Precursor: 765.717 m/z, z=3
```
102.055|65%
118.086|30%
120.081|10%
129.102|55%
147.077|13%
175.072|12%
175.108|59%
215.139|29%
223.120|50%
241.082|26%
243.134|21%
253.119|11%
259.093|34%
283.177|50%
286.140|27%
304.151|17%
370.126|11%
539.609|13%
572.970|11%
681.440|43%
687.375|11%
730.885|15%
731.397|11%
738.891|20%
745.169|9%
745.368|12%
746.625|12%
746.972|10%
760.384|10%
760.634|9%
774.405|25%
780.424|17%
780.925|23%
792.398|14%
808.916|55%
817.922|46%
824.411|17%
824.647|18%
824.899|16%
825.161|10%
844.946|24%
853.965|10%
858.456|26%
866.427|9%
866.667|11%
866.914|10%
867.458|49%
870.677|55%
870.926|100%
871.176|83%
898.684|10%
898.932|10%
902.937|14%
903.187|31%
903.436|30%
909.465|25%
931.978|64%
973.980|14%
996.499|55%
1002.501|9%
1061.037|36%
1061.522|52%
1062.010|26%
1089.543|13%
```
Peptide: SSPGKPPRLVGGPMDASVEEEGV
How sure: fairly confident, 90%
Modifications: none
Chemical formula: C97H159N27O35S
Monoisotopic mass: 2294.1213 Da
Intensity explained: 37%
Bonds covered: 9 of 22
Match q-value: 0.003
From protein: Cystatin-C (CST3, P01034)
Protein positions: 27-49
Species: Homo sapiens
Fragment annotation:
- 102.055: imm. E
- 931.978: b19 2+
- 175.108: y2
- 808.916: b17-H2O 2+
- 996.499: b20 2+
- 283.177: int(PGK)
- 867.458: b18 2+
- 817.922: b17 2+
- 118.086: y1
- 286.140: y3-H2O
- 858.456: b18-H2O 2+
- 774.405: b16 2+
- 738.891: b15 2+
- 304.151: y3
- 147.077: a2
- 1089.543: b22 2+
- 175.072: b2

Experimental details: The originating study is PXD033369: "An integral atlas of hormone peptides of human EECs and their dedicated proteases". The sample material stems from Homo sapiens. The sample: genotype: wild type. Digestion enzyme: none used. Spectra from Orbitrap Exploris 480.